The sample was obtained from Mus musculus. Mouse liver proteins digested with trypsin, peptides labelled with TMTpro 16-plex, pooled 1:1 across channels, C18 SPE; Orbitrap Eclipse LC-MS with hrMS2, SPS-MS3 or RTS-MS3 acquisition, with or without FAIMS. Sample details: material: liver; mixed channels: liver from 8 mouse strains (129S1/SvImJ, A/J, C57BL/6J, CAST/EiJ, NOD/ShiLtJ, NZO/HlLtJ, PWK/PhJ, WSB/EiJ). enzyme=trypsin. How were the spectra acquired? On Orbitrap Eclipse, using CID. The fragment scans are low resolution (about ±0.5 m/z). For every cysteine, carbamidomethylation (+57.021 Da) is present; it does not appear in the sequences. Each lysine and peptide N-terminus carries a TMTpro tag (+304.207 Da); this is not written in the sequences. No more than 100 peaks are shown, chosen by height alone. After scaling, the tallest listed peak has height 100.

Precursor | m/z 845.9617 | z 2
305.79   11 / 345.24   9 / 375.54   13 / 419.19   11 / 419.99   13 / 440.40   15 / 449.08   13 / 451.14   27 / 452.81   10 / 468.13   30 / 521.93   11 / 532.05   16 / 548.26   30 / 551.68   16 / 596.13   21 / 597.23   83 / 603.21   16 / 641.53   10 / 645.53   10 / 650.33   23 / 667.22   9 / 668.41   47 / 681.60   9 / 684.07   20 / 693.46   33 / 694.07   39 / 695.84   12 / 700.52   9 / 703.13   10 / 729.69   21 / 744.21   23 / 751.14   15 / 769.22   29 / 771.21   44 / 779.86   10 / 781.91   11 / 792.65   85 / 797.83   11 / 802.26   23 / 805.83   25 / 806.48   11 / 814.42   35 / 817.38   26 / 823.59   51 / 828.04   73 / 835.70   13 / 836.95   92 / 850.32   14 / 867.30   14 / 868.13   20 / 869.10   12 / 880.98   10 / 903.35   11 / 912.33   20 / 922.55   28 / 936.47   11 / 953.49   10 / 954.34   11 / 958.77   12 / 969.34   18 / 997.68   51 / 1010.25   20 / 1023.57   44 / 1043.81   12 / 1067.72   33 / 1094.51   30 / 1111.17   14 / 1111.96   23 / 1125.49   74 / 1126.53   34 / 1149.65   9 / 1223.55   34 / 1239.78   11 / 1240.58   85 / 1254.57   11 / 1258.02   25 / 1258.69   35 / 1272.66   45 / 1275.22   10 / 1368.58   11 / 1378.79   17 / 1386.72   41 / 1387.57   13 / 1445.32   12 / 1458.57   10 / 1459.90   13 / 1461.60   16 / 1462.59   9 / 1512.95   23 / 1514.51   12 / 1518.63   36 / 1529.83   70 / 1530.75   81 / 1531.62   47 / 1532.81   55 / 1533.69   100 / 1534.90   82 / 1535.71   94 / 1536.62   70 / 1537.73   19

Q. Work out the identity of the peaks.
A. 440.40 is a1, 451.14 is y1, 468.13 is b1, 548.26 is y2-NH3 or y7++, 597.23 is b2, 650.33 is b3-H2O, 668.41 is b3, 769.22 is b4, 823.59 is y4, 836.95 is precursor-H2O++, 922.55 is y5, 997.68 is b6, 1023.57 is y6, 1094.51 is y7, 1223.55 is y8, 1240.58 is b8

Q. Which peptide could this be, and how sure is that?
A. YEATVEENK
Conf.: high

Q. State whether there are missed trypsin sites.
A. No site was missed.

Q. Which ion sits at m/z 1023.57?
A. The ion observed at m/z 1023.57 is y6. It represents the last 6 residues (TVEENK), charge 1+.

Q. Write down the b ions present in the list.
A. b1, b2, b3, b4, b6 and b8.